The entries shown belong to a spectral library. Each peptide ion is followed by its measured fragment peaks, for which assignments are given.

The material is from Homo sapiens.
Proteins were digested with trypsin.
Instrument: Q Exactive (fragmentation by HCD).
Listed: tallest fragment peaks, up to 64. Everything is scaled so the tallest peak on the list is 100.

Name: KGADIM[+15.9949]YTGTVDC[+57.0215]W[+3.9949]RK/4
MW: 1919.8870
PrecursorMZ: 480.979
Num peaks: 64
101.071 7
102.055 6
119.049 6
120.081 15 b3-H2O++
129.102 25 y1-H2O
131.081 6 internal TG-CO
136.076 88 Y immonium
147.113 8 y1
159.076 14 internal TG
173.128 17 internal TV-CO
175.119 9
192.102 14
201.123 8 internal TV
237.123 19 internal YT-CO
240.134 8 b3-NH3
242.114 7 internal TGT-H2O
244.092 8 internal GAD
247.108 6 internal YT-H2O
257.161 6 b3
260.124 6 internal TGT
265.118 9 internal YT
288.203 9
303.214 8 y2
316.657 12 b6++
326.182 19
327.163 20 y4++
354.177 18 b4-H2O
355.160 10 b4-NH3
372.187 37 b4
375.234 6
384.676 10 y5++
416.261 12
434.210 17 y6++
457.276 17 a5
460.723 7
460.973 8
467.260 7 b5-H2O
484.734 13 y7++
485.271 100 b5
493.287 10 y3
503.295 8
504.242 11 y8-H2O++
513.245 54 y8++
525.223 7
554.763 15 y9-H2O++
563.768 42 y9++
568.308 20 b6-CH4SO
568.759 8
602.325 6
632.306 27 b6
636.293 18 y4-NH3
640.250 10
645.299 20 y10++
653.317 41 y4
659.346 25
685.350 16
750.333 7 y5-H2O
751.321 7 y5-NH3
768.344 72 y5
867.412 32 y6
897.388 6
968.459 9 y7
1025.481 29 y8
1126.531 7 y9
Reliability: 0.90

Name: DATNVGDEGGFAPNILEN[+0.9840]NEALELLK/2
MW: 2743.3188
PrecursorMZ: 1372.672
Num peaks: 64
129.102 4 y1-H2O
147.113 7 y1
178.982 4
187.071 7 b2
216.098 7 internal TN
230.113 12
260.197 7 y2
270.108 7 b3-H2O
288.119 4 b3
325.187 5 internal PNI
373.281 11 y3
384.151 13 b4-H2O
402.161 16 b4
456.208 7
473.235 7 a5
483.220 5 b5-H2O
484.203 11 b5-NH3
501.230 29 b5
502.323 16 y4
541.227 4 b6-NH3
558.253 4 b6
567.313 6 internal PNILE
615.407 11 y5
634.241 6
655.266 5 b7-H2O
656.252 5 b7-NH3
672.282 5
686.444 12 y6
767.284 6
784.309 8 b8-H2O
785.295 9 b8-NH3
802.319 7 b8
815.485 10 y7
842.320 5 b9-NH3
859.342 4 b9
898.354 5 b10-H2O
899.341 6 b10-NH3
916.360 8 b10
929.529 50 y8
1027.507 4
1028.395 7
1044.556 52 y9
1045.420 7 b11-H2O
1046.407 11 b11-NH3
1063.427 11 b11
1099.432 7
1116.458 11 b12-H2O
1117.446 14 b12-NH3
1118.427 4
1134.468 13 b12
1155.590 6 y10-H2O
1173.599 30 y10
1238.589 5
1286.683 38 y11
1399.765 8 y12
1464.756 4
1513.811 6 y13
1592.848 6 y14-H2O
1593.848 10 y14-NH3
1610.862 100 y14
1681.900 30 y15
1828.971 5 y16
1885.991 4 y17
1943.012 9 y18
Reliability: 0.95
Could also be: DATNVGDEGGFAPNILENN[+0.9840]EALELLK (0.05)